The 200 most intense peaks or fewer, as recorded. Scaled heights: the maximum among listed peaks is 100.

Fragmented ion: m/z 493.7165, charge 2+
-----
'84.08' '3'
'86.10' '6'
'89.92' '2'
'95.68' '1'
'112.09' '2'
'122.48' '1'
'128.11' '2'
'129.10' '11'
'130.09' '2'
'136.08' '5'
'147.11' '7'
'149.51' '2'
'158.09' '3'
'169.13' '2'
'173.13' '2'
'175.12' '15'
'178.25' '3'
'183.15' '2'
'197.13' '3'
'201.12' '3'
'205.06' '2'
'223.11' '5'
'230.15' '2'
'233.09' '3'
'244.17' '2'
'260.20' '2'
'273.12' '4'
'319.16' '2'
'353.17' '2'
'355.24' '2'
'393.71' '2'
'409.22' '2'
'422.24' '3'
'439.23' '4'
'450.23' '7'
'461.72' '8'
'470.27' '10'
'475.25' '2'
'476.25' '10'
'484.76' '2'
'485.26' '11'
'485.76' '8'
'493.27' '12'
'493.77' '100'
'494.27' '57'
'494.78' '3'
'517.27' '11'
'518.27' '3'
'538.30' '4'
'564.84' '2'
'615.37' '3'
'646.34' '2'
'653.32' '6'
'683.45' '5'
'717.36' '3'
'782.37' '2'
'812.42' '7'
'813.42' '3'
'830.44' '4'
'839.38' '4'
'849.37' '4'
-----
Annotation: y1 175.12 | precursor-CH4SO++ 461.72 | y5 653.32 | imm Y 136.08 | y3 439.23 | y4 538.30 | y7 839.38 | y1-NH3 158.09 | b2 205.06 | y6 782.37 | imm R-NH3 112.09
Proposed peptides: {"M[Oxidation]GEDVTYR": 0.99}
Modifications: oxidation on M1 | Chemical formula: C40H63N11O16S | Calculated mass: 985.4175 Da | Explained intensity: 14% | Precursor neutral mass: 985.418 Da | Stretches of unproven order: T6-Y7

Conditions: Recorded for this sample: organism: Saccharomyces cerevisiae. Peptides were produced with trypsin as the protease. MS/MS fragmentation: HCD.